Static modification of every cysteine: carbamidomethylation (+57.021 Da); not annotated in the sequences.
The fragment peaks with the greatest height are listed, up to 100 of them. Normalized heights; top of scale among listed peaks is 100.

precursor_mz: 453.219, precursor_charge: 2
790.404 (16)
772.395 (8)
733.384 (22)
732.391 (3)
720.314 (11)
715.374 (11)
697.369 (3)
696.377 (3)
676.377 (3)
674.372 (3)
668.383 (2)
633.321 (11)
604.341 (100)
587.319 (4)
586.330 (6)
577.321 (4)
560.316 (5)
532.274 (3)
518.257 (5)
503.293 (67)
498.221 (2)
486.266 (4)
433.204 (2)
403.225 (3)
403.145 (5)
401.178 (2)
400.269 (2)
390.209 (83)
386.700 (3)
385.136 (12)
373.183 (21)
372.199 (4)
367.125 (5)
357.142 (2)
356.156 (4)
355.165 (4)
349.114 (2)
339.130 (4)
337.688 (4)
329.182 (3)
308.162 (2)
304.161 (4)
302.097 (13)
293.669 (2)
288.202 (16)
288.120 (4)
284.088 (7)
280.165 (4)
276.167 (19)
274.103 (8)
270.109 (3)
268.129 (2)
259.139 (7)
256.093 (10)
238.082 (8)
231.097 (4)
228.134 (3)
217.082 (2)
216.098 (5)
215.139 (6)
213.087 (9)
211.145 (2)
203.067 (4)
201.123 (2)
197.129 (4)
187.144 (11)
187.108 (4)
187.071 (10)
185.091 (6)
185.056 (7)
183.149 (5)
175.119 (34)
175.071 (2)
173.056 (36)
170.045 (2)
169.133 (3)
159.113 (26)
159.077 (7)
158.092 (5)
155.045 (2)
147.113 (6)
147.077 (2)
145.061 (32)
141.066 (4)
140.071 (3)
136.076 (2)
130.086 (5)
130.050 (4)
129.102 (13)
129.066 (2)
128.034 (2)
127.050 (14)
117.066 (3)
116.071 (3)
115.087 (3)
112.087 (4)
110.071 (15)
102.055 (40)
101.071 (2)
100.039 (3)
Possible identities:
1) N(+0.98)GETINTR, 99%
Modifications: deamidation on N1
Explained intensity: 69%
Bond coverage: 7 of 7
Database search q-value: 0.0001
Protein: Cullin-1 (CUL1, Q13616)
Organism: Homo sapiens
Peak identities:
102.06 → imm E
112.09 → imm R-NH3
145.06 → a2
155.05 → b2-H2O
158.09 → y1-NH3
159.08 → internal GE-CO
173.06 → b2
175.12 → y1
187.07 → internal GE
187.14 → internal TI-CO
197.13 → internal TI-H2O
213.09 → internal ET-H2O
215.14 → internal TI
216.10 → internal NT
228.13 → internal IN
231.10 → internal ET
259.14 → y2-NH3
270.11 → internal GET-H2O
274.10 → a3
276.17 → y2
284.09 → b3-H2O
288.12 → internal GET
293.67 → y5-H2O++
302.10 → b3
329.18 → internal TIN
372.20 → y3-H2O
373.18 → y3-NH3
385.14 → b4-H2O
386.70 → y7-H2O++
390.21 → y3
403.15 → b4
486.27 → y4-NH3
498.22 → b5-H2O
503.29 → y4
586.33 → y5-H2O
587.32 → y5-NH3
604.34 → y5
715.37 → y6-H2O
733.38 → y6
772.40 → y7-H2O
790.40 → y7

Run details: In terms of species, the sample is from Homo sapiens. Recorded for this sample: strain: VCaP; material: prostate cancer cell line. Enzyme: trypsin. Fragmentation: HCD; instrument: Q Exactive Plus.